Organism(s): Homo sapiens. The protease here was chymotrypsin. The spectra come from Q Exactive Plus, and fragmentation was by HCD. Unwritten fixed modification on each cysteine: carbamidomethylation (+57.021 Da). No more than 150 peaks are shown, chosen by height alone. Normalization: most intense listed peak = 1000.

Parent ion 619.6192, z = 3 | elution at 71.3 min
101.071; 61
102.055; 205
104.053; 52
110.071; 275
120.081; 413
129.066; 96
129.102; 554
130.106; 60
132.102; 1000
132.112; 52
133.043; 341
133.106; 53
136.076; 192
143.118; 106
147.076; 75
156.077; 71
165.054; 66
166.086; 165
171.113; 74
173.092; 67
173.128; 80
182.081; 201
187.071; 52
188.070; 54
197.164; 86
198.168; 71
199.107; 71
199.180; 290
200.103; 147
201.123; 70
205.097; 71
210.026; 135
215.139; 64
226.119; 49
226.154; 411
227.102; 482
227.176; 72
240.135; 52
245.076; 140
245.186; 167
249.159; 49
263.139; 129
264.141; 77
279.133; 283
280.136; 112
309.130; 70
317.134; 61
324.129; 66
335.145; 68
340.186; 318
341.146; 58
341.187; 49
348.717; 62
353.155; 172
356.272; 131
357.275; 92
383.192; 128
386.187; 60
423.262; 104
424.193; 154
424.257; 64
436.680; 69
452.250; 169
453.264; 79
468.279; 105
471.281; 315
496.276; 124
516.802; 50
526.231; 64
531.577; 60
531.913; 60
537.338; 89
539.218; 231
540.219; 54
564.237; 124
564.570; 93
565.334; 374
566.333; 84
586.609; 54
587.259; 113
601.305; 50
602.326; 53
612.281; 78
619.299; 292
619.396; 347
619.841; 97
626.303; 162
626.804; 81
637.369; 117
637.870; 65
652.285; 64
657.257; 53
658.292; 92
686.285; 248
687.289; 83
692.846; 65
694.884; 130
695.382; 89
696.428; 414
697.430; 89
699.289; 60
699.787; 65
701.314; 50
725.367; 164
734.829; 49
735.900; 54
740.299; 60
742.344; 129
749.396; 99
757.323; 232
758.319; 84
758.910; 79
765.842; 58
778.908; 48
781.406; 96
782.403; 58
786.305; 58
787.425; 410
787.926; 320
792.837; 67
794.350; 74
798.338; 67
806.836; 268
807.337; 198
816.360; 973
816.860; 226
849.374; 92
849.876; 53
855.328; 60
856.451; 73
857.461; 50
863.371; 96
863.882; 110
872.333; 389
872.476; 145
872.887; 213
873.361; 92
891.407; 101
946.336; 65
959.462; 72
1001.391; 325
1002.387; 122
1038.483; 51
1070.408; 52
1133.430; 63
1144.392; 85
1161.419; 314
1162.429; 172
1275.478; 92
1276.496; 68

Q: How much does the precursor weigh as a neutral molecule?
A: Subtract 1.00728 from the m/z and multiply the result by 3: 1855.836 Da.

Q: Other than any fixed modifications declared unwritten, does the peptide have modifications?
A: No, nothing to report.

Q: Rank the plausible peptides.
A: NTHADFADECPKPELL (prob. 0.99)

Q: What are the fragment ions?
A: 132.102 -> y1; 696.428 -> y6; 120.081 -> F immonium; 565.334 -> internal-PKPEL; 133.043 -> C(cam) immonium; 1001.391 -> b9; 340.186 -> internal-PEL; 471.281 -> y4; 1161.419 -> b10; 110.071 -> H immonium; 806.836 -> b14 2+; 686.285 -> b6; 757.323 -> b7; 539.218 -> b5; 102.055 -> E immonium; 807.337 -> b14 2+ 13C; 1162.429 -> b10 13C; 353.155 -> b3; 452.250 -> internal-PKPE; 245.186 -> y2; 424.193 -> b4; 1002.387 -> b9 13C; 468.279 -> internal-KPEL; 863.371 -> b15 2+; 658.292 -> a6; 697.430 -> y6 13C; 1144.392 -> b10-NH3; 566.333 -> internal-PKPEL 13C; 687.289 -> b6 13C; 453.264 -> y4-H2O; 856.451 -> y7; 227.176 -> y2-H2O; 436.680 -> b8 2+; 335.145 -> b3-H2O; 324.129 -> internal-HAD; 1133.430 -> a10; 348.717 -> y6 2+; 855.328 -> b8-NH3; 740.299 -> b7-NH3; 386.187 -> internal-CPK; 540.219 -> b5 13C; 133.106 -> y1 13C; 857.461 -> y7 13C; 341.187 -> internal-PEL 13C

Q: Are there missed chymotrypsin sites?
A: It contains 2, located after F6 and L15.

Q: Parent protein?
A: Ran-specific GTPase-activating protein (RANBP1, P43487), residues 123 to 138.